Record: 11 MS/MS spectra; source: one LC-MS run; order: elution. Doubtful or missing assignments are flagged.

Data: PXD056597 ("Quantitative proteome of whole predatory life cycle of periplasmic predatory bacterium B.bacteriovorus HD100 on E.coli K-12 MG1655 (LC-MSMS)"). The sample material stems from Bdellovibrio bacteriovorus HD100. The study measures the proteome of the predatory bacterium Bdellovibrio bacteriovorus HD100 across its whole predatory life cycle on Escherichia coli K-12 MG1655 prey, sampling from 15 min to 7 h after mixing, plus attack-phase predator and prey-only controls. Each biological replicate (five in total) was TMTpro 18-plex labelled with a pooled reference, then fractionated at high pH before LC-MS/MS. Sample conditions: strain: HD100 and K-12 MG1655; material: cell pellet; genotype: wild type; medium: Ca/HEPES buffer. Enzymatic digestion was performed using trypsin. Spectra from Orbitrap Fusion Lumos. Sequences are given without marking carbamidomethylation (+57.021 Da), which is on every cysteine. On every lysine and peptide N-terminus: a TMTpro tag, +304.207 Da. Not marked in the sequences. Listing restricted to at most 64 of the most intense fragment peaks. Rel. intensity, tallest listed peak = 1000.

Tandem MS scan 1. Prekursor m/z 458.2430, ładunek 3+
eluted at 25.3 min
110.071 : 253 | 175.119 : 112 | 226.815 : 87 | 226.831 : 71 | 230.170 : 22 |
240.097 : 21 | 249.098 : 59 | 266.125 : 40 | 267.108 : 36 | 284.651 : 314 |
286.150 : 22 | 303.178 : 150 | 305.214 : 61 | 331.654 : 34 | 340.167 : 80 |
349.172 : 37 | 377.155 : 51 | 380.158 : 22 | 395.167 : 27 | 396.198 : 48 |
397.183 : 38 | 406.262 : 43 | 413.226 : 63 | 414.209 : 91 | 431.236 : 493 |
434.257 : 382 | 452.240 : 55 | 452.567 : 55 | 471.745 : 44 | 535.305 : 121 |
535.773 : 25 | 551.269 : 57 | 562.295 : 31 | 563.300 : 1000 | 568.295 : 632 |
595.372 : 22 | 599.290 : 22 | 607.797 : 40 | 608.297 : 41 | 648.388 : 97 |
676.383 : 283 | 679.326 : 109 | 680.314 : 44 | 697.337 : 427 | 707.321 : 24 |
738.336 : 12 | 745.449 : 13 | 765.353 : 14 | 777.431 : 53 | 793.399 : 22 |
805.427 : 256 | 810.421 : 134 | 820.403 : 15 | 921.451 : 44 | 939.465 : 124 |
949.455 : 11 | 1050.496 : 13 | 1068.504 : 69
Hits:
1. EEIEHQQR - 0.75
2. EELEHQQR - 0.20
Precursor neutral mass: 1371.707 Da
Fragment matches, assuming the first: y1+ = 175.119 | y2+ = 303.178 | y3+ = 431.236 | y4+ = 568.295 | y4++ = 284.651 | y5+ = 697.337 | y5++ = 349.172 | y6+ = 810.421 | y7+ = 939.465 | b1+ = 434.257 | b2+ = 563.300 | b3+ = 676.383 | b4+ = 805.427 | b5++ = 471.745 | b6++ = 535.773 | y2-NH3+ = 286.150 | y3-H2O+ = 413.226 | y3-NH3+ = 414.209 | y4-NH3+ = 551.269 | y5-H2O+ = 679.326 | y5-NH3+ = 680.314 | y5-H2O++ = 340.167 | y6-NH3+ = 793.399 | y7-H2O+ = 921.451 | a1+ = 406.262 | a2+ = 535.305 | a3+ = 648.388 | a4+ = 777.431 | prec-H2O+++ = 452.240 | prec-NH3+++ = 452.567 | internal EH-H2O = 249.098 | internal HQ = 266.125 | internal EH = 267.108 | internal EHQ-H2O = 377.155 | internal EHQ = 395.167 | Imm-H = 110.071 | intact tag = 305.214

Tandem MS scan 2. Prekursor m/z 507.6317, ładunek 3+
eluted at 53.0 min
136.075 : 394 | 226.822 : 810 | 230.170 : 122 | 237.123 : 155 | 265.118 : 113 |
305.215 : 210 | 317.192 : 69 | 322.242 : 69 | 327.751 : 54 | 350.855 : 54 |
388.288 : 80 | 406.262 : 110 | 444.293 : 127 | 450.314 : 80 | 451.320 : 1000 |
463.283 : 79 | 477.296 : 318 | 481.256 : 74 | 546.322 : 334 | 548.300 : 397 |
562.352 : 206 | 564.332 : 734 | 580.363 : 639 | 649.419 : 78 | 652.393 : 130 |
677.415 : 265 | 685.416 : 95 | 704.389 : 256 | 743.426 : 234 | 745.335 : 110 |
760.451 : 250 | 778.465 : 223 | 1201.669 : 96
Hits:
1. TASLTYEK - 0.99
Modifications: only the fixed ones
Theoretical neutral mass: 1519.8743 Da
Precursor neutral mass: 1519.873 Da
Fragment matches: y1+ = 451.320 | y2+ = 580.363 | y3+ = 743.426 | b1+ = 406.262 | b2+ = 477.296 | b3+ = 564.332 | b4+ = 677.415 | b5+ = 778.465 | y2-H2O+ = 562.352 | b3-H2O+ = 546.322 | b5-H2O+ = 760.451 | a4+ = 649.419 | internal TY-CO = 237.123 | internal TY = 265.118 | Imm-Y = 136.075 | intact tag = 305.215

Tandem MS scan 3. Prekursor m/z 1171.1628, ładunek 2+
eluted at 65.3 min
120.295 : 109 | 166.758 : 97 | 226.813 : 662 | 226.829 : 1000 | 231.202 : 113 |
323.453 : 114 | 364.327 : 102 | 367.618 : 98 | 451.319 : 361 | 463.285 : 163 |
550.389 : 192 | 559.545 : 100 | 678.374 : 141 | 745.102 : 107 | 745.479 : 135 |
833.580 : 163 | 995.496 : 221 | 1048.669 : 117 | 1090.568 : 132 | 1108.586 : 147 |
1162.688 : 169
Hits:
1. SAQSSETIANNTGILVK - 0.99
Modifications: only the fixed ones
Theoretical neutral mass: 2340.3146 Da
Precursor neutral mass: 2340.311 Da
Fragment matches: y1+ = 451.319 | y2+ = 550.389 | y5+ = 833.580 | y7+ = 1048.669 | b2+ = 463.285 | b4+ = 678.374 | b7+ = 995.496 | b8+ = 1108.586 | b8-H2O+ = 1090.568

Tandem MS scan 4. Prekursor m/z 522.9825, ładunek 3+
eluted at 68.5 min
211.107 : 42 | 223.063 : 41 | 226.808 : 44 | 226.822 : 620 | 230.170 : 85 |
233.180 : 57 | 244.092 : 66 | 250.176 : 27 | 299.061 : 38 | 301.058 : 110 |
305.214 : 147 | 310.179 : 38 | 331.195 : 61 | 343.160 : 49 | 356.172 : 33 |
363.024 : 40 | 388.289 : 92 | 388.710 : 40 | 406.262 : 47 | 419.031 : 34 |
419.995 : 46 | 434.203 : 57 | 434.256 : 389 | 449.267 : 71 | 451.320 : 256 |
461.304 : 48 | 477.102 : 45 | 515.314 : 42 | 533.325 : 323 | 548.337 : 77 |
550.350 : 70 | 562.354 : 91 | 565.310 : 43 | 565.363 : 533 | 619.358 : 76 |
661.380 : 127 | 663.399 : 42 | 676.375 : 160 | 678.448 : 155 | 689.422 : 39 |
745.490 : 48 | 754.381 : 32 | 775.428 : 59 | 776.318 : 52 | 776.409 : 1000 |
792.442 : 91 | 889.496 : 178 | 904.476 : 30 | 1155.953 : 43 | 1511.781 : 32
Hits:
1. EVQDLLNK - 0.99
Modifications: only the fixed ones
Theoretical neutral mass: 1565.9274 Da
Precursor neutral mass: 1565.926 Da
Fragment matches: y1+ = 451.320 | y2+ = 565.363 | y3+ = 678.448 | b1+ = 434.256 | b2+ = 533.325 | b3+ = 661.380 | b4+ = 776.409 | b5+ = 889.496 | y2-NH3+ = 548.337 | b2-H2O+ = 515.314 | a1+ = 406.262 | internal QD = 244.092 | internal VQD = 343.160 | intact tag = 305.214
Probably co-isolated: SGLTEVGPTVFR (3+), giving b2+ = 449.267 | b3+ = 562.354 | y5+ = 619.358 | b4+ = 663.399 | y6+ = 676.375 | b5+ = 792.442

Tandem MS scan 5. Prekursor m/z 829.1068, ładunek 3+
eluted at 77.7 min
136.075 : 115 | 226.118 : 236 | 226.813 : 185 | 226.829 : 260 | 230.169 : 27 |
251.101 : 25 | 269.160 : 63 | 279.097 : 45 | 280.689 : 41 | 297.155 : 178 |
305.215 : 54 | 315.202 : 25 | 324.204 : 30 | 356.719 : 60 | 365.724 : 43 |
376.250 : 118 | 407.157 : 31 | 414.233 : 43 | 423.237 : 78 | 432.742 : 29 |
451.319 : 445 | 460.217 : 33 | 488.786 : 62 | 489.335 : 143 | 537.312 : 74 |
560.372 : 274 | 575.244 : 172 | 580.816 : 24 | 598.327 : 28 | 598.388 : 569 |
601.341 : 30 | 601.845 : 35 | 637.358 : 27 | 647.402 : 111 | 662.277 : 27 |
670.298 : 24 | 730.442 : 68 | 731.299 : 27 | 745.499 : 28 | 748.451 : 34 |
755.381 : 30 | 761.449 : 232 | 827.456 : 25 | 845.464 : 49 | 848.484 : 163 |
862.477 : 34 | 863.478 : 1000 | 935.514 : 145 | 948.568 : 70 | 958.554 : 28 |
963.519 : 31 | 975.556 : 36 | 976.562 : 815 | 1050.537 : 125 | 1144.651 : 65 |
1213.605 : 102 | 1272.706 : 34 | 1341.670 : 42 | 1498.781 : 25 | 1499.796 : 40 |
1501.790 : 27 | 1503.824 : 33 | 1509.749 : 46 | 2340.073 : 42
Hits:
1. ALASTDLPAGAYDSSYFK - 0.99
Modifications: only the fixed ones
Theoretical neutral mass: 2484.3034 Da
Precursor neutral mass: 2484.299 Da
Fragment matches: y1+ = 451.319 | y2+ = 598.388 | y3+ = 761.449 | y4+ = 848.484 | y5+ = 935.514 | y6+ = 1050.537 | y7+ = 1213.605 | y9+ = 1341.670 | y11+ = 1509.749 | y11++ = 755.381 | b1+ = 376.250 | b2+ = 489.335 | b3+ = 560.372 | b4+ = 647.402 | b5+ = 748.451 | b6+ = 863.478 | b7+ = 976.562 | b9+ = 1144.651 | b11+ = 1272.706 | b5-H2O+ = 730.442 | b6-H2O+ = 845.464 | b7-H2O+ = 958.554 | a7+ = 948.568 | internal PAG = 226.118 | internal SY = 251.101 | internal YD = 279.097 | internal PAGA = 297.155 | internal GAYD = 407.157 | internal PAGAY = 460.217 | internal PAGAYD = 575.244 | Imm-Y = 136.075 | intact tag = 305.215

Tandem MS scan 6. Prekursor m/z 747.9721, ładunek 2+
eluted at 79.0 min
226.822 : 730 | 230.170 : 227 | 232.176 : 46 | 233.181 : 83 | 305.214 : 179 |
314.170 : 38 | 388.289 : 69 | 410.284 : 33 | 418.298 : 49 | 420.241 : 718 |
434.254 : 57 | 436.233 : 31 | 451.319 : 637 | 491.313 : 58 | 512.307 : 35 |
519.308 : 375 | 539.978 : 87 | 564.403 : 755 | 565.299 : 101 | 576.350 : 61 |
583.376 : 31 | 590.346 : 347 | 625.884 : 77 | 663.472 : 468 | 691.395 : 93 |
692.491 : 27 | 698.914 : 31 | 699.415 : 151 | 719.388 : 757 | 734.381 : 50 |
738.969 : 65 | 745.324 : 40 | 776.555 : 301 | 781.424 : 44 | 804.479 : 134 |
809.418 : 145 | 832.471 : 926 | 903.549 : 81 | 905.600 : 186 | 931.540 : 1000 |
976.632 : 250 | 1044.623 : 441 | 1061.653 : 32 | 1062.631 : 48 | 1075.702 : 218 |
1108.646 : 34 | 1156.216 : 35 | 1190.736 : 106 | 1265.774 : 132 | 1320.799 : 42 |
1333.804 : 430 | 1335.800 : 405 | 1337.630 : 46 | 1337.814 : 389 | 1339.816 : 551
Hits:
1. DVAELVLK - 0.99
Modifications: only the fixed ones
Theoretical neutral mass: 1493.9314 Da
Precursor neutral mass: 1493.930 Da
Fragment matches: y1+ = 451.319 | y2+ = 564.403 | y3+ = 663.472 | y4+ = 776.555 | y5+ = 905.600 | y6+ = 976.632 | y7+ = 1075.702 | b1+ = 420.241 | b2+ = 519.308 | b3+ = 590.346 | b4+ = 719.388 | b5+ = 832.471 | b6+ = 931.540 | b7+ = 1044.623 | a2+ = 491.313 | a4+ = 691.395 | a5+ = 804.479 | a6+ = 903.549 | prec-H2O++ = 738.969 | internal AEL = 314.170 | intact tag = 305.214

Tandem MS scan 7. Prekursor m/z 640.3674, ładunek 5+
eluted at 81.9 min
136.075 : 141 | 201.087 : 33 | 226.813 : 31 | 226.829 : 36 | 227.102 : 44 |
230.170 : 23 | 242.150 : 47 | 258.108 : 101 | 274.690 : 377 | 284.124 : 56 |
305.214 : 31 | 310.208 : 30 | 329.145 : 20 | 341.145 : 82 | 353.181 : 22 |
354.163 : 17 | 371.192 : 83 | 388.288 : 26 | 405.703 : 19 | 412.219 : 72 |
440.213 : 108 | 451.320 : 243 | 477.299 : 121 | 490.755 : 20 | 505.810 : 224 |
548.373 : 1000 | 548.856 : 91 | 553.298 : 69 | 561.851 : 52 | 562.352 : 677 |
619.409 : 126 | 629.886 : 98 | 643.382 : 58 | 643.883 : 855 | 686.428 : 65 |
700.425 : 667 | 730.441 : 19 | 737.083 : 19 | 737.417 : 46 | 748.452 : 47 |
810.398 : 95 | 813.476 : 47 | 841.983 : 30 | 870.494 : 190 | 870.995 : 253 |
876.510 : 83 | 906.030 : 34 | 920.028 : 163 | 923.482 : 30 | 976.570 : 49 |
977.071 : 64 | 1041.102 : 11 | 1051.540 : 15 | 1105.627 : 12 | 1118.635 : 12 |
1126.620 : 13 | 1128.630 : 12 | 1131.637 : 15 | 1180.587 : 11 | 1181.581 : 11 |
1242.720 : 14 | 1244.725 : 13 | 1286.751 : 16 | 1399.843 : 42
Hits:
1. TKDGIYLPEGGVIQEIGAEAPK - 0.99
Modifications: only the fixed ones
Theoretical neutral mass: 3196.8165 Da
Precursor neutral mass: 3196.801 Da
Fragment matches: y1+ = 451.320 | y2+ = 548.373 | y2++ = 274.690 | y3+ = 619.409 | y3++ = 310.208 | y4+ = 748.452 | y6+ = 876.510 | y8+ = 1118.635 | b3++ = 477.299 | b4++ = 505.810 | b5++ = 562.352 | b6+ = 1286.751 | b6++ = 643.883 | b7+ = 1399.843 | b7++ = 700.425 | b9++ = 813.476 | b10++ = 841.983 | b11++ = 870.494 | b12++ = 920.028 | b13++ = 976.570 | y4-H2O+ = 730.441 | internal AE = 201.087 | internal PE = 227.102 | internal IQ = 242.150 | internal QE = 258.108 | internal PEG = 284.124 | internal GAEA = 329.145 | internal PEGG = 341.145 | internal IQE-H2O = 353.181 | internal IQE = 371.192 | internal PEGGV = 440.213 | internal PEGGVI = 553.298 | Imm-Y = 136.075 | intact tag = 305.214 | b11++ 13C = 870.995 | b13++ 13C = 977.071

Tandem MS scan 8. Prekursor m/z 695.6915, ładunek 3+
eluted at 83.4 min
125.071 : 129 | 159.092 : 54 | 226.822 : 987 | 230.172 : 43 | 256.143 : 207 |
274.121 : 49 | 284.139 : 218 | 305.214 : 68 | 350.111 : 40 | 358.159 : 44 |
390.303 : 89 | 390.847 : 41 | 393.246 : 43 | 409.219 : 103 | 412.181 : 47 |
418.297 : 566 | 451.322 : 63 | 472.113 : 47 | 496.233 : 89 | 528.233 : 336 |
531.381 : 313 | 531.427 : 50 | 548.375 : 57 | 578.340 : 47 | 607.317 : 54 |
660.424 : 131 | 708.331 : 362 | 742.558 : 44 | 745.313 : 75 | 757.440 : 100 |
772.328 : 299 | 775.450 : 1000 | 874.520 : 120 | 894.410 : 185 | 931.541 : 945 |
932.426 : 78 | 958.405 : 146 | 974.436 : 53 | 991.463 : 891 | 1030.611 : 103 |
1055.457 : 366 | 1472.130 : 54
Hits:
1. IIEDVGVPWSM[+15.9949]EYAR - 0.99
Modifications: oxidation on M11
Theoretical neutral mass: 2084.0573 Da
Precursor neutral mass: 2084.053 Da
Fragment matches: y3+ = 409.219 | y6+ = 772.328 | y7+ = 958.405 | y8+ = 1055.457 | y8++ = 528.233 | b1+ = 418.297 | b2+ = 531.381 | b3+ = 660.424 | b4+ = 775.450 | b5+ = 874.520 | b6+ = 931.541 | b7+ = 1030.611 | y6-CH4SO+ = 708.331 | y7-CH4SO+ = 894.410 | y8-CH4SO+ = 991.463 | y8-CH4SO++ = 496.233 | b4-H2O+ = 757.440 | a1+ = 390.303 | internal PW-CO = 256.143 | internal PW = 284.139 | internal IED = 358.159 | Imm-W = 159.092 | intact tag = 305.214

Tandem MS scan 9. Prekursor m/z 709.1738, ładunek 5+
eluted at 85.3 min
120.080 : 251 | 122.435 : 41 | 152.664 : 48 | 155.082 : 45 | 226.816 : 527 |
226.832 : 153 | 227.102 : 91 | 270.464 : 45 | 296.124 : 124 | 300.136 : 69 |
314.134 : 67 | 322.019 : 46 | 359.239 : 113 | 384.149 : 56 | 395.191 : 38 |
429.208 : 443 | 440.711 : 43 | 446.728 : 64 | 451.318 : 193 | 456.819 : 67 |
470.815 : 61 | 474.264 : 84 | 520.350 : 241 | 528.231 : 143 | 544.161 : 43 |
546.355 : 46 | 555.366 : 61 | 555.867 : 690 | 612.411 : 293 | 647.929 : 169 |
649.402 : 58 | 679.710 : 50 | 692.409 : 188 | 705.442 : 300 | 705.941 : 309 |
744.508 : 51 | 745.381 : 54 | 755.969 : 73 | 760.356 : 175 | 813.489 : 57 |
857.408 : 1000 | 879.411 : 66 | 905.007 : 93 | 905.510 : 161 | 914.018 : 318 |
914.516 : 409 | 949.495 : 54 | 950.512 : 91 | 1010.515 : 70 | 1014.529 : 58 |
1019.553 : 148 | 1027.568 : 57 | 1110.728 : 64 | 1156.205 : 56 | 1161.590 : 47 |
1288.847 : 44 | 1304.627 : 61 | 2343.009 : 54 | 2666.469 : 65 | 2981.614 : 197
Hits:
1. RLGIPVVAIADTNSDPESVDFAIPGNDDAIR - 0.90
Modifications: only the fixed ones
Theoretical neutral mass: 3540.8385 Da
Precursor neutral mass: 3540.833 Da
Fragment matches: y3+ = 359.239 | y4+ = 474.264 | y7+ = 760.356 | y8+ = 857.408 | y8++ = 429.208 | b4+ = 744.508 | b6++ = 470.815 | b7++ = 520.350 | b8+ = 1110.728 | b8++ = 555.867 | b9++ = 612.411 | b10++ = 647.929 | b11++ = 705.442 | b12++ = 755.969 | b15++ = 914.018 | b15-H2O++ = 905.007 | b15-NH3++ = 905.510 | internal PG = 155.082 | internal PE = 227.102 | internal PES-H2O = 296.124 | internal PES = 314.134 | internal PGND = 384.149 | internal PESVD = 528.231 | Imm-F = 120.080 | b11++ 13C = 705.941 | b15++ 13C = 914.516

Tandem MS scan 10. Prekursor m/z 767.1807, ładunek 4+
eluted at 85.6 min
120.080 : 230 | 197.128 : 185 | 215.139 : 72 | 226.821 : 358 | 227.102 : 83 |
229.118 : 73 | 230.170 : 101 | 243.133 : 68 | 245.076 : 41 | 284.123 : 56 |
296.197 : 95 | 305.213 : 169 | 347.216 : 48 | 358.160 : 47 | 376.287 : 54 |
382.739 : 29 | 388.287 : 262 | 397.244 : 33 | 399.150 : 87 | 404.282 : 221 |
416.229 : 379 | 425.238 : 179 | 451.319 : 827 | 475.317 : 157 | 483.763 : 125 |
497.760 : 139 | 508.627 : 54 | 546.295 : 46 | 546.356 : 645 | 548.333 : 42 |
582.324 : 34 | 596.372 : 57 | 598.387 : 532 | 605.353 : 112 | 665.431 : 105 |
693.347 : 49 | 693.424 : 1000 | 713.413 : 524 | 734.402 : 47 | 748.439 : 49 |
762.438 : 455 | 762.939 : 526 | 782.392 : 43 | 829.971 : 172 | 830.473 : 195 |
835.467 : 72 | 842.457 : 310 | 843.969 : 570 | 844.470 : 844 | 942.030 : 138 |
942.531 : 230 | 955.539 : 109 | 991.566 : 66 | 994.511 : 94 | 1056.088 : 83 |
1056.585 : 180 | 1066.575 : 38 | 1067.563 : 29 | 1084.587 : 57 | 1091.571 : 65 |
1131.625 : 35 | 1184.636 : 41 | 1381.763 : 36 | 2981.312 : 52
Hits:
1. VAAFPEGDKYPVVELEDFK - 0.99
Modifications: only the fixed ones
Theoretical neutral mass: 3064.6943 Da
Precursor neutral mass: 3064.694 Da
Fragment matches: y1+ = 451.319 | y2+ = 598.387 | y3+ = 713.413 | y4+ = 842.457 | y5+ = 955.539 | y6+ = 1084.587 | b1+ = 404.282 | b2+ = 475.317 | b3+ = 546.356 | b4+ = 693.424 | b8+ = 1091.571 | b9++ = 762.438 | b10++ = 843.969 | b12++ = 942.030 | b13++ = 991.566 | b14++ = 1056.088 | y6-H2O+ = 1066.575 | y6-NH3+ = 1067.563 | a1+ = 376.287 | a4+ = 665.431 | internal PV = 197.128 | internal EL-CO = 215.139 | internal PE = 227.102 | internal VE = 229.118 | internal EL = 243.133 | internal ED = 245.076 | internal PEG = 284.123 | internal PVV = 296.197 | internal LED = 358.160 | internal PEGD = 399.150 | internal PVVE = 425.238 | internal DK = 548.333 | internal KY = 596.372 | internal GDK = 605.353 | internal EGDK = 734.402 | internal PEGDKY = 994.511 | Imm-F = 120.080 | intact tag = 305.213 | b9++ 13C = 762.939 | b10++ 13C = 844.470 | b12++ 13C = 942.531 | b14++ 13C = 1056.585

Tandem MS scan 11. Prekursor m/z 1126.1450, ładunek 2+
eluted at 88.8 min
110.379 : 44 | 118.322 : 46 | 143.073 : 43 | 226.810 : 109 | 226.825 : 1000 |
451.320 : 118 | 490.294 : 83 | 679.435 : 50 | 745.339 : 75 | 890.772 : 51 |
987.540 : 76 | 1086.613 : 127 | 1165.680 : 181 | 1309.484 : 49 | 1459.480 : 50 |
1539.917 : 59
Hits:
1. ANPSLEAVPFEILDK - 0.90
Modifications: only the fixed ones
Theoretical neutral mass: 2250.2757 Da
Precursor neutral mass: 2250.275 Da
Fragment matches: y1+ = 451.320 | y3+ = 679.435 | y7+ = 1165.680 | b2+ = 490.294 | b7+ = 987.540 | b8+ = 1086.613